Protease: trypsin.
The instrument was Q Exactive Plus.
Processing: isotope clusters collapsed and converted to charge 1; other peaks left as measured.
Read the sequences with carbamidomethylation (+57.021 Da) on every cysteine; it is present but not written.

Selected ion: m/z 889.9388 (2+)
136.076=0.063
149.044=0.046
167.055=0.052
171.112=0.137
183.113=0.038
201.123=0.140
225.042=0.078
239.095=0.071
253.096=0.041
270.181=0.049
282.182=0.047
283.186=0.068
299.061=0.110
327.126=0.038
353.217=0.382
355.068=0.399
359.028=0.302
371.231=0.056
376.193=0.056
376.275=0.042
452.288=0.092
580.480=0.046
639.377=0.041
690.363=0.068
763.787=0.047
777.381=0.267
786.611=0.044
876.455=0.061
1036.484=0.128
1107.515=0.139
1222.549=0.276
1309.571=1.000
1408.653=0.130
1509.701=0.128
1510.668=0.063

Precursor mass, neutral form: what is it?
In daltons, 1777.863, from (m/z − 1.00728) × 2.

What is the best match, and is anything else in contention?
#1 AVVTVSN(+0.98)ACVSNSISNR	secure

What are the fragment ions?
171.112 is b2, 183.113 is int. VT-H2O, 201.123 is int. VT, 270.181 is b3, 353.217 is b4-H2O, 371.231 is b4, 376.193 is y3, 452.288 is b5-H2O, 690.363 is y6, 777.381 is y7, 876.455 is y8, 1036.484 is y9, 1107.515 is y10, 1222.549 is y11, 1309.571 is y12, 1408.653 is y13, 1509.701 is y14

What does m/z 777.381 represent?
The signal at m/z 777.381 is annotated y7: the last 7 residues (SNSISNR), charge 1+.

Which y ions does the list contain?
y3, y6, y7, y8, y9, y10, y11, y12, y13 and y14.